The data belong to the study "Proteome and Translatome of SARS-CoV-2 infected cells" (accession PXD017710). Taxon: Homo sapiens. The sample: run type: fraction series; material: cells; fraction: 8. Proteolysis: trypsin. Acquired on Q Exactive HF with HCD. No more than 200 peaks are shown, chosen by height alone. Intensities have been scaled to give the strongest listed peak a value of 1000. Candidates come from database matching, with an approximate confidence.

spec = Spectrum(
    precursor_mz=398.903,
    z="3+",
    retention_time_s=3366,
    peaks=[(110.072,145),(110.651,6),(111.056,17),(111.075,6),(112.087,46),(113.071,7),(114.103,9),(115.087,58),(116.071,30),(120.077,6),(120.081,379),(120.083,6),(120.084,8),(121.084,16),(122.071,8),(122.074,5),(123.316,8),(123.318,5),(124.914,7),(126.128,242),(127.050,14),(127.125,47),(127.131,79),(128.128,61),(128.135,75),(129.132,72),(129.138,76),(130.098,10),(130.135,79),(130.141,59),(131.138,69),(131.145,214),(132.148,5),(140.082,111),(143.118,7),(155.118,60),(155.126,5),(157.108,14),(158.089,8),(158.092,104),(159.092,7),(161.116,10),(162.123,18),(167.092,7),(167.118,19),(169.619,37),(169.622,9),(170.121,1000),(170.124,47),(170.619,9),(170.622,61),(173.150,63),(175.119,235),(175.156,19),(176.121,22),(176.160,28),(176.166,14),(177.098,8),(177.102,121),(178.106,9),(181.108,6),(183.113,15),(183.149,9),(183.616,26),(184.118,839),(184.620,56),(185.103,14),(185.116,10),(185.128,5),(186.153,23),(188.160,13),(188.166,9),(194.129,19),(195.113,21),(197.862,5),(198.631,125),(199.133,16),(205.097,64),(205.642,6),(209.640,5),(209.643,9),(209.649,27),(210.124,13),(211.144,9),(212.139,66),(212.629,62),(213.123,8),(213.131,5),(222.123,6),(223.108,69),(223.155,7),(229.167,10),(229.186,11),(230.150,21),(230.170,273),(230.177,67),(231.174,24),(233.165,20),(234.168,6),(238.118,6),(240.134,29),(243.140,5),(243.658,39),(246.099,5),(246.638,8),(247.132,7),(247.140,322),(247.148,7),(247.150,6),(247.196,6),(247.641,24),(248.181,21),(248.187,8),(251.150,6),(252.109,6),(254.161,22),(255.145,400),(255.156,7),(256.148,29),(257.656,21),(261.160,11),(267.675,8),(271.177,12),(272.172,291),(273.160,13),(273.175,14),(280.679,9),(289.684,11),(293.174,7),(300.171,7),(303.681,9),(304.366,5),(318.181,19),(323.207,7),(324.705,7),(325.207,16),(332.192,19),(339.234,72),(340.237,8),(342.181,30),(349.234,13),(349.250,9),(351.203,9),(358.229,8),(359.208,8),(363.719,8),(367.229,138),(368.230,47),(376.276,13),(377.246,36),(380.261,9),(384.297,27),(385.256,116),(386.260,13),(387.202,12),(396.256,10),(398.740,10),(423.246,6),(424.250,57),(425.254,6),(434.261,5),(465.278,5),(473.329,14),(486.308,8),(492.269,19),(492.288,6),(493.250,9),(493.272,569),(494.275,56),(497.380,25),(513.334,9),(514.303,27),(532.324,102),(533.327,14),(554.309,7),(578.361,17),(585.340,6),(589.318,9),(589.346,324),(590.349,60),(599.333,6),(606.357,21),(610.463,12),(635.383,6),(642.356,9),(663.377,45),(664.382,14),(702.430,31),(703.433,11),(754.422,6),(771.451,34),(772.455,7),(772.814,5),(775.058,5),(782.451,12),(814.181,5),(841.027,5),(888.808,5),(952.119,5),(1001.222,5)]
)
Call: [TMT6plex]-HGS[Dehydrated]LGFLPR (prob. 90%)
Modified residues: a TMT 6/10/11-plex tag on the N-terminus and dehydration on S3; Molecular formula: C53[13C]4H88N15[15N]O12; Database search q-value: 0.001; Source protein: Large ribosomal subunit protein uL3 (RPL3, P39023); Observed mass: 1193.687 Da; Order not fixed by the main ion series: none
Marked peaks: 110.072: H immonium, 111.075: H immonium isotope, 112.087: R-NH3 immonium, 120.081: F immonium, 121.084: F immonium isotope, 126.128: reporter ion, 127.050: int. GS[Dehydrated], 127.125: reporter ion, 127.131: reporter ion, 128.128: reporter ion, 128.135: reporter ion, 129.132: reporter ion, 129.138: reporter ion, 130.135: reporter ion, 130.141: reporter ion, 131.138: reporter ion, 131.145: reporter ion, 132.148: reporter ion isotope, 155.118: int. S[Dehydrated]L-CO, 157.108: y1-H2O, 158.092: y1-NH3, 175.119: y1, 176.121: y1 isotope, 177.102: int. GF-CO, 178.106: int. GF-CO isotope, 183.113: int. S[Dehydrated]L, 183.149: int. LP-CO, 184.118: b1^2, 184.620: b1^2 isotope, 205.097: int. GF, 211.144: int. LP, 212.629: b2^2, 213.131: b2^2 isotope, 222.123: int. GS[Dehydrated]L-H2O, 230.170: cleaved tag, 231.174: cleaved tag isotope, 233.165: int. FL-CO, 234.168: int. FL-CO isotope, 240.134: int. GS[Dehydrated]L, 247.140: b3^2, 254.161: y2-H2O, 255.145: y2-NH3, 256.148: y2-NH3 isotope, 261.160: int. FL, 272.172: y2, 273.175: y2 isotope, 303.681: b4^2, 318.181: int. LGF, 332.192: b5^2, 339.234: a1, 340.237: a1 isotope, 367.229: b1, 368.230: b1 isotope, 385.256: y3, 386.260: y3 isotope, 387.202: int. S[Dehydrated]LGF, 396.256: a2, 424.250: b2, 425.254: b2 isotope, 465.278: a3, 493.272: b3, 494.275: b3 isotope, 532.324: y4, 533.327: y4 isotope, 578.361: a4, 589.346: y5, 590.349: y5 isotope, 606.357: b4, 635.383: a5, 663.377: b5, 664.382: b5 isotope, 702.430: y6, 703.433: y6 isotope, 754.422: y7-NH3, 771.451: y7, 772.455: y7 isotope